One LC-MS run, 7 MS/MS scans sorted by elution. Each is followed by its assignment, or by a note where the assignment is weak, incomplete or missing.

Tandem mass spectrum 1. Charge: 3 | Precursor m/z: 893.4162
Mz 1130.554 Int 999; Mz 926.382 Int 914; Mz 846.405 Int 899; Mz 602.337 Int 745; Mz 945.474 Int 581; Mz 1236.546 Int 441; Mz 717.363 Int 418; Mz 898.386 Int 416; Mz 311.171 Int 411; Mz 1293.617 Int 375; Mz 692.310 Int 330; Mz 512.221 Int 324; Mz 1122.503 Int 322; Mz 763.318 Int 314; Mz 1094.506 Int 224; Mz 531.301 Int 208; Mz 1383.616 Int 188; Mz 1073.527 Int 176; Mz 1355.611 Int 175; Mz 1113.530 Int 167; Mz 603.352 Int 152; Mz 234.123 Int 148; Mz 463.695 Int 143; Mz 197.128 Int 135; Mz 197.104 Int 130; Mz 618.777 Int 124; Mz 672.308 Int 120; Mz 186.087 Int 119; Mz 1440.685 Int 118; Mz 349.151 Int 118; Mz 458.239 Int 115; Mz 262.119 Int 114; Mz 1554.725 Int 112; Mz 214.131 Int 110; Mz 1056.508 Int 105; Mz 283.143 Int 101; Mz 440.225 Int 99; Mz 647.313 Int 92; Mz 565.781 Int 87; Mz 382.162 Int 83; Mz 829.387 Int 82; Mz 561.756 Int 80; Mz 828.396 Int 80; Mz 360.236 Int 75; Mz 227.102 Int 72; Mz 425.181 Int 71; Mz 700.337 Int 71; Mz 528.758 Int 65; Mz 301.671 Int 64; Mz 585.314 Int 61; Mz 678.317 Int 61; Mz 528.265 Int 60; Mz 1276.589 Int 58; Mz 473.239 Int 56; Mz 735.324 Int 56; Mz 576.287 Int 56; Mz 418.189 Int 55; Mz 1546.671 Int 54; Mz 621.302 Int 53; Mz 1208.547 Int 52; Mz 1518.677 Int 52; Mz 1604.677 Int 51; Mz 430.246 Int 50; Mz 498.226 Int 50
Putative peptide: GRPEYC[Carbamidomethyl]YPVNFYGQVEDAGNGKR as its M+2 isotope
Confidence in the match: 99%
Fragment matches: internal GQ (186.087) | b2-NH3 (197.104) | internal PV (197.128) | b2 (214.131) | internal PE (227.102) | internal NF-CO (234.123) | internal NF (262.119) | y6++ (301.671) | internal PVN (311.171) | internal YGQ (349.151) | y3 (360.236) | b6++ (382.162) | internal NFY (425.181) | b4 (440.225) | internal PVNF (458.239) | b7++ (463.695) | y9++ (473.239) | b8++ (512.221) | y10-H2O++ (528.265) | y10-NH3++ (528.758) | y5 (531.301) | b9++ (561.756) | y11++ (565.781) | y6-NH3 (585.314) | y6 (602.337) | b10++ (618.777) | internal PVNFY (621.302) | y12++ (647.313) | b11++ (692.310) | y7-NH3 (700.337) | y7 (717.363) | a6 (735.324) | b6 (763.318) | y8-H2O (828.396) | y8-NH3 (829.387) | y8 (846.405) | a7 (898.386) | b7 (926.382) | y9 (945.474) | y10-NH3 (1056.508) | y10 (1073.527) | a9 (1094.506) | y11-NH3 (1113.530) | b9 (1122.503) | y11 (1130.554) | a10 (1208.547) | b10 (1236.546) | y12-NH3 (1276.589) | y12 (1293.617) | a11 (1355.611) | b11 (1383.616) | y13 (1440.685) | a12 (1518.677) | b12 (1546.671) | y14 (1554.725)

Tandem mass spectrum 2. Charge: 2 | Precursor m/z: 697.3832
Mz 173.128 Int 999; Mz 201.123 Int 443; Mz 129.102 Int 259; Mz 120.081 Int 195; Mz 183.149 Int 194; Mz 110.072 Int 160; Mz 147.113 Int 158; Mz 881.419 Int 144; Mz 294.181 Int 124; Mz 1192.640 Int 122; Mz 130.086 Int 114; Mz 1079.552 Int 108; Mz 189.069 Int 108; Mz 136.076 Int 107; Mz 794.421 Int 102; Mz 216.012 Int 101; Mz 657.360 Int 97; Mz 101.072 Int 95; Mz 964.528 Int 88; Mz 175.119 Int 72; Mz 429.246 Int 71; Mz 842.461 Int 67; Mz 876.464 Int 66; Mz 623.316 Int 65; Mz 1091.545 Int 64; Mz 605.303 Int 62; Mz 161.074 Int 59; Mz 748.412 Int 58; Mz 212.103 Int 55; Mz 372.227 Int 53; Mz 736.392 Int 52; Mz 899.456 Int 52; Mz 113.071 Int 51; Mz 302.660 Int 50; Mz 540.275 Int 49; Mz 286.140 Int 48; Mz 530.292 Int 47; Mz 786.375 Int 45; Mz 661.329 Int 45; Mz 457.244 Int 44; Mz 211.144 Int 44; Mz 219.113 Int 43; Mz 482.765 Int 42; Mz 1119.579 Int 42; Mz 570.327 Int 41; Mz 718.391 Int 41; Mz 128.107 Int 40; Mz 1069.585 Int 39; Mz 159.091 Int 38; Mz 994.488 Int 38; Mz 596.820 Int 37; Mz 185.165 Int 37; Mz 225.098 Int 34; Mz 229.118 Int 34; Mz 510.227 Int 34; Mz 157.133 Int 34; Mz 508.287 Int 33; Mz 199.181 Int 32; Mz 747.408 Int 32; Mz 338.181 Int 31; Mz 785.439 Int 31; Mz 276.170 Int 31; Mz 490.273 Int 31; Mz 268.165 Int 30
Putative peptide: TVIDGLHSLYFK as its M+1 isotope
Confidence in the match: 99%
Fragment matches: imm H (110.072) | imm F (120.081) | y1-H2O (129.102) | y1-NH3 (130.086) | imm Y (136.076) | y1 (147.113) | a2 (173.128) | b2 (201.123) | internal HS (225.098) | internal ID (229.118) | y2-H2O (276.170) | internal IDG (286.140) | y2 (294.181) | internal LHS (338.181) | y3 (457.244) | y8++ (482.765) | y9++ (540.275) | y4 (570.327) | y10++ (596.820) | y5 (657.360) | b7-H2O (718.391) | b7 (736.392) | y6 (794.421) | y8 (964.528) | y9 (1079.552) | y10 (1192.640)

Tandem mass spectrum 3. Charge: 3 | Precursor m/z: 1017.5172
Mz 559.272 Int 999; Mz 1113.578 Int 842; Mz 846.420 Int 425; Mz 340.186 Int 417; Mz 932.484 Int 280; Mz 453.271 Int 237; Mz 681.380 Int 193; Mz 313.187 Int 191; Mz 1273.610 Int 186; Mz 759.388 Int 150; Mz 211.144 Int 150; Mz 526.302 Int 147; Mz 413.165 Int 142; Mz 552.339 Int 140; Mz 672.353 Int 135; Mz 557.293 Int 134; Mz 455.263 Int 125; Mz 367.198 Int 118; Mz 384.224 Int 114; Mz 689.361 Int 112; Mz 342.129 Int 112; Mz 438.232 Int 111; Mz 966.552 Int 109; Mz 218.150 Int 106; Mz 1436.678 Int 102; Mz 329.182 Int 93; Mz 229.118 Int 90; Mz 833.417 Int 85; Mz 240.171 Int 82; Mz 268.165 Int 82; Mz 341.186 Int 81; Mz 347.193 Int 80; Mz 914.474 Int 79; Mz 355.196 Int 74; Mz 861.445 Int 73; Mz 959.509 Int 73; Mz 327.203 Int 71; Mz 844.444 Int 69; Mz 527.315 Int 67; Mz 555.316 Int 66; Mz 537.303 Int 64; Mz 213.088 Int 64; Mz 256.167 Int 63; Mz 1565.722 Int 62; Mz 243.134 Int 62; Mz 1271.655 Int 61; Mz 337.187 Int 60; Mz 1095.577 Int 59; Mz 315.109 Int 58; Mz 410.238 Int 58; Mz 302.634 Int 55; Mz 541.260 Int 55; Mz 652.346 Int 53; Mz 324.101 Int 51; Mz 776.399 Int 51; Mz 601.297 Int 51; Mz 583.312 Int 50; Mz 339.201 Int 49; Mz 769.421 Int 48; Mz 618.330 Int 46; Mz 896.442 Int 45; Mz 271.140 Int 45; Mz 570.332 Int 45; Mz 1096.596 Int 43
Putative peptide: AQLAAAYSGVPLELVEYC[Carbamidomethyl]PGISSLPDEAK as its M+2 isotope
Confidence in the match: 99%
Fragment matches: internal PL (211.144) | internal PD (213.088) | y2 (218.150) | internal VE (229.118) | internal LE (243.134) | internal LAA (256.167) | internal PGI (268.165) | b3 (313.187) | internal YC[Carbamidomethyl] (324.101) | internal LAAA (327.203) | y3-H2O (329.182) | internal PLE (340.186) | internal PDE (342.129) | y3 (347.193) | internal PGIS (355.196) | b4-NH3 (367.198) | b4 (384.224) | internal PDEA (413.165) | b5-NH3 (438.232) | internal PLEL (453.271) | b5 (455.263) | b6 (526.302) | y5-H2O (541.260) | internal PLELV (552.339) | internal PGISSL (555.316) | y11++ (557.293) | y5 (559.272) | y6 (672.353) | internal PLELVE (681.380) | b7 (689.361) | y7 (759.388) | b8 (776.399) | b9 (833.417) | y8 (846.420) | b10-H2O (914.474) | b10 (932.484) | y9 (959.509) | y11-H2O (1095.577) | y11 (1113.578) | b13 (1271.655) | y12 (1273.610) | y13 (1436.678) | y14 (1565.722)

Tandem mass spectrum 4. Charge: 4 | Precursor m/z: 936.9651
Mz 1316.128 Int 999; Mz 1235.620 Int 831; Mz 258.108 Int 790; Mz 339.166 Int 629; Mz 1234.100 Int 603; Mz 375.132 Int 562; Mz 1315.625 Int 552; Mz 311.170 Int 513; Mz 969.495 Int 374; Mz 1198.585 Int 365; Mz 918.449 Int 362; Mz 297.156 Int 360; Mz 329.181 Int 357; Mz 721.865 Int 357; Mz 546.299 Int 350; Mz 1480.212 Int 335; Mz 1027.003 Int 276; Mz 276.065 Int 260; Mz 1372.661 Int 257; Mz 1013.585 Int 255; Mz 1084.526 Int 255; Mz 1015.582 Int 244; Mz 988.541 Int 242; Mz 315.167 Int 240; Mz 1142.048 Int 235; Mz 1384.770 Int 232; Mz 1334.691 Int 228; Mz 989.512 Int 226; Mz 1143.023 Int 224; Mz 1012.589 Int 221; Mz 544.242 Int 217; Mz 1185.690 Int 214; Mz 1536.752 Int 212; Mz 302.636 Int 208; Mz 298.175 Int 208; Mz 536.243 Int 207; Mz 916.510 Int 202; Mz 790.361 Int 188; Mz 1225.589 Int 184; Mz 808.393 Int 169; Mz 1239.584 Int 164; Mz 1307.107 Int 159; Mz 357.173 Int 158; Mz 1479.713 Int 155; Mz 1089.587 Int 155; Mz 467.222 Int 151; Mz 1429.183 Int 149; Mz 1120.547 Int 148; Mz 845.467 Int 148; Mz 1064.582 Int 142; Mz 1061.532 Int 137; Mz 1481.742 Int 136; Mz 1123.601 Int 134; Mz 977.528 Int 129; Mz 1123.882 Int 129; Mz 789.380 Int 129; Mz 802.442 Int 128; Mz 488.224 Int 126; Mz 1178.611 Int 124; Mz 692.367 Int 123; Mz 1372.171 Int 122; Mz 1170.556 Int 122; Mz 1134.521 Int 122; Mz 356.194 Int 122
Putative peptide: EQVQSVLTNLYALDDDLGRYNTLMSLQDRNEK as its M+3 isotope
Confidence in the match: 70%
Not ruled out: EQVQSVLTN[Deamidated]LYALDDDLGRYNTLMSLQDRNEK as its M+2 isotope 25%
Either deamidation, or the instrument picked a heavier isotope.
Fragment matches (first sequence): b2 (258.108) | internal VQS-H2O (297.156) | internal VQS (315.167) | a3 (329.181) | b3-H2O (339.166) | internal QVQ (356.194) | b3 (357.173) | b4-H2O (467.222) | y4 (546.299) | y6 (789.380) | y16++ (969.495) | y8 (989.512) | y17++ (1027.003) | y18++ (1084.526) | y9 (1120.547) | y19++ (1142.048) | y20++ (1198.585) | y21-NH3++ (1225.589) | y21++ (1234.100) | y22-NH3++ (1307.107) | y22++ (1315.625) | y22++ isotope (1316.128) | y11 (1334.691) | y23++ (1372.171) | y23++ isotope (1372.661) | y24++ (1429.183) | y25++ (1479.713) | y25++ isotope (1480.212)

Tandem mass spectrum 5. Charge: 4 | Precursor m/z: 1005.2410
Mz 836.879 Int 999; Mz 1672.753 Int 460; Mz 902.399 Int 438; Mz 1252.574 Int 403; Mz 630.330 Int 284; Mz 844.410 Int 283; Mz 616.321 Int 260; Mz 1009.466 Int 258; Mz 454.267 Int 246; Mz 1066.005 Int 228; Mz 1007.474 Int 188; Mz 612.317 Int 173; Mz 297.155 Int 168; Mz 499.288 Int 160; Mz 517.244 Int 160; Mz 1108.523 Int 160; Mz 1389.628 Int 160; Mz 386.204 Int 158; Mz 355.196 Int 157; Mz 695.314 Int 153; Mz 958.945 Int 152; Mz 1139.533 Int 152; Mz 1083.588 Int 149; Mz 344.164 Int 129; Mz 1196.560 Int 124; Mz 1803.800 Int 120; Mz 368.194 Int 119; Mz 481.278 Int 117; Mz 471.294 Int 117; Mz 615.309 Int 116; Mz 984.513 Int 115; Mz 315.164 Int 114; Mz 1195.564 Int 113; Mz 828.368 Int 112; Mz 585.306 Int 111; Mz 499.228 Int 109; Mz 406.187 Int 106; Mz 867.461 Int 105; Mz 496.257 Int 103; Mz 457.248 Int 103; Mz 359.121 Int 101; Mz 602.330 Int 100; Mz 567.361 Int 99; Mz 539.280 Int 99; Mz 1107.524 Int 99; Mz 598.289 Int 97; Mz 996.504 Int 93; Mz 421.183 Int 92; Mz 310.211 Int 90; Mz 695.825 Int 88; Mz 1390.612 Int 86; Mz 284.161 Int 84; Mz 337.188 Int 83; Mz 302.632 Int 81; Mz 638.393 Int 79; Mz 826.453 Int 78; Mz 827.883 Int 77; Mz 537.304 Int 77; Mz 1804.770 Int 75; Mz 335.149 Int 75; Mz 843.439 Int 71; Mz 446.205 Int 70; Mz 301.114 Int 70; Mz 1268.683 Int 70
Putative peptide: ALSGGLMPVSAVLANDEIM[Oxidation]LTIMPGEHGSTYGGNPLAC[Carbamidomethyl]R as its M+2 isotope
Confidence in the match: 95%
Not ruled out: ALSGGLMPVSAVLAN[Deamidated]DEIM[Oxidation]LTIMPGEHGSTYGGNPLAC[Carbamidomethyl]R as its M+1 isotope 5%
Either deamidation, or the instrument picked a heavier isotope.
Fragment matches (first sequence): internal PVS (284.161) | internal AND (301.114) | internal LSGG (315.164) | y2 (335.149) | internal PVSA (355.196) | internal NDE (359.121) | b5-H2O (368.194) | b5 (386.204) | y3 (406.187) | internal PGEH (421.183) | internal PVSAV (454.267) | a6 (471.294) | b6-H2O (481.278) | b6 (499.288) | a7 (602.330) | b7-H2O (612.317) | y5 (616.321) | b7 (630.330) | y13++ (695.314) | b9 (826.453) | y16-H2O++ (827.883) | y16-NH3++ (828.368) | y16++ (836.879) | y8 (844.410) | y17++ (902.399) | y18++ (958.945) | b11 (984.513) | y9 (1007.474) | y19++ (1009.466) | y20++ (1066.005) | b12 (1083.588) | y21-CH4SO++ (1107.524) | y10 (1108.523) | y21++ (1139.533) | y11 (1195.564) | y11 isotope (1196.560) | y12 (1252.574) | y13 (1389.628) | y16 (1672.753) | y17 (1803.800)

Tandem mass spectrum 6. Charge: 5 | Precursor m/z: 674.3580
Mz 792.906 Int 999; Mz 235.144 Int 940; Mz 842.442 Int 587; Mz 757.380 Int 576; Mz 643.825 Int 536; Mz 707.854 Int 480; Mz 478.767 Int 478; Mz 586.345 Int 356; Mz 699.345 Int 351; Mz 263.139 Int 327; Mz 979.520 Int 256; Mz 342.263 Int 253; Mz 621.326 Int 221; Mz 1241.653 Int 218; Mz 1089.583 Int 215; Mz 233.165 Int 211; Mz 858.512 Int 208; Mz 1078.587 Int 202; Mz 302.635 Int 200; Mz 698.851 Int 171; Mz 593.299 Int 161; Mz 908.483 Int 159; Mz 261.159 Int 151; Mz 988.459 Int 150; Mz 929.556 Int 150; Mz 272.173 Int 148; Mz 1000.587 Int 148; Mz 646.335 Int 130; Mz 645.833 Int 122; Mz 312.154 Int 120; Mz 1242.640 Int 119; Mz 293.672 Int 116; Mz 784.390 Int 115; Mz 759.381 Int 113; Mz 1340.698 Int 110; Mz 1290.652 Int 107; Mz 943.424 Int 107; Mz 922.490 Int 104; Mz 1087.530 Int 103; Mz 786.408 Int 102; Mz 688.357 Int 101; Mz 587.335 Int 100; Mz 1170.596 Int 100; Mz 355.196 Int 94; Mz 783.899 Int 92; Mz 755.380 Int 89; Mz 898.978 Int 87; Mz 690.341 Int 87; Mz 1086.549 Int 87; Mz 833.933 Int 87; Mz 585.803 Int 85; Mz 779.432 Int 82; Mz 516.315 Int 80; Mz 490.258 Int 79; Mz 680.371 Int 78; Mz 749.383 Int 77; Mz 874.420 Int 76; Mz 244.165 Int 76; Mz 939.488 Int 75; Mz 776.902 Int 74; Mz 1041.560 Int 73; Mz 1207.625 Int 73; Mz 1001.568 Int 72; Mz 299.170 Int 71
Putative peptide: YVSAATVHLVEAVETLVAVQTNDALADSARPR as its M+1 isotope
Confidence in the match: 90%
Fragment matches: a2 (235.144) | b2 (263.139) | y2 (272.173) | y5++ (293.672) | internal AVQ (299.170) | y9++ (478.767) | b11++ (585.803) | y5 (586.345) | b6 (593.299) | b12++ (621.326) | y12++ (643.825) | y13-H2O++ (698.851) | y13-NH3++ (699.345) | y13++ (707.854) | y7-NH3 (755.380) | y14++ (757.380) | b15-H2O++ (776.902) | y15-H2O++ (783.899) | y15-NH3++ (784.390) | y15++ (792.906) | y16-NH3++ (833.933) | b16++ (842.442) | y17++ (898.978) | y9-NH3 (939.488) | b10 (1041.560) | b11 (1170.596) | b12 (1241.653) | b13 (1340.698)

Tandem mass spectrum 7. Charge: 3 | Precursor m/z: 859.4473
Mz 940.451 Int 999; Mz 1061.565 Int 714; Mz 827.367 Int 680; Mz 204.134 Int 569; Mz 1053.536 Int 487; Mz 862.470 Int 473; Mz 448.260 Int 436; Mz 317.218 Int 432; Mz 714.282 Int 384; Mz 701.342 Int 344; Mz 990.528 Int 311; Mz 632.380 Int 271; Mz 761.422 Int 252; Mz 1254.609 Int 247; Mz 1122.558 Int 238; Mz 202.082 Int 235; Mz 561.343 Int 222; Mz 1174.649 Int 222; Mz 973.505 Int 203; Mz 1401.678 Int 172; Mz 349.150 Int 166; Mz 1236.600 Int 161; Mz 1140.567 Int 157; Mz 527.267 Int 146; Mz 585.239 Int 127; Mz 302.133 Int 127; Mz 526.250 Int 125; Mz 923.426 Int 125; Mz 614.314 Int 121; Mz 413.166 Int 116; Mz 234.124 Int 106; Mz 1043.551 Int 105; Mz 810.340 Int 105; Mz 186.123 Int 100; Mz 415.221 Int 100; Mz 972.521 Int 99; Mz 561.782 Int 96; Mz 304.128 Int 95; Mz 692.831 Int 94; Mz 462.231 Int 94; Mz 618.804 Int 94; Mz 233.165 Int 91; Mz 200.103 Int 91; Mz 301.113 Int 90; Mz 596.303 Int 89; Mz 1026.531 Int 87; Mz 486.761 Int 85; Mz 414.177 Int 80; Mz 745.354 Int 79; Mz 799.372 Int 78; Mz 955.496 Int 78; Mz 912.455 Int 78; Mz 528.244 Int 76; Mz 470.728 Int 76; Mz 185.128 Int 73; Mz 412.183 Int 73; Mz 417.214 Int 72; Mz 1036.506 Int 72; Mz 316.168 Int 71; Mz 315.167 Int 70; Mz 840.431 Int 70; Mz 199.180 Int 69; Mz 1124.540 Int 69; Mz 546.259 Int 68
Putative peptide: NGEFHEILLSNFLAQTEALMLGK as its M+1 isotope
Confidence in the match: 99%
Fragment matches: internal LA (185.128) | y2-H2O (186.123) | internal AQ (200.103) | internal SN (202.082) | y2 (204.134) | b3 (301.113) | internal TEA (302.133) | internal LSN (315.167) | internal ALM (316.168) | y3 (317.218) | internal SNF (349.150) | internal EFH (414.177) | internal TEAL (415.221) | y4 (448.260) | internal LSNF (462.231) | b8++ (470.728) | y9-H2O++ (486.761) | b9++ (527.267) | y5 (561.343) | b10-H2O++ (561.782) | b5 (585.239) | b11-H2O++ (618.804) | y6 (632.380) | b12-NH3++ (692.831) | b12++ (701.342) | b6 (714.282) | y7 (761.422) | a7 (799.372) | b7-NH3 (810.340) | b7 (827.367) | y8 (862.470) | a8 (912.455) | b8-NH3 (923.426) | b8 (940.451) | y9-H2O (972.521) | y9-NH3 (973.505) | y9 (990.528) | b9-NH3 (1036.506) | y10-H2O (1043.551) | b9 (1053.536) | y10 (1061.565) | b10-H2O (1122.558) | b10 (1140.567) | y11 (1174.649) | b11-H2O (1236.600) | b11 (1254.609) | b12 (1401.678)

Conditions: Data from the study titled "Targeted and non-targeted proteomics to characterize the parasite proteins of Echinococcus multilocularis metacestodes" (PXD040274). The sample was prepared from Echinococcus multilocularis. The protease here was trypsin. MS2 fragmentation method: HCD.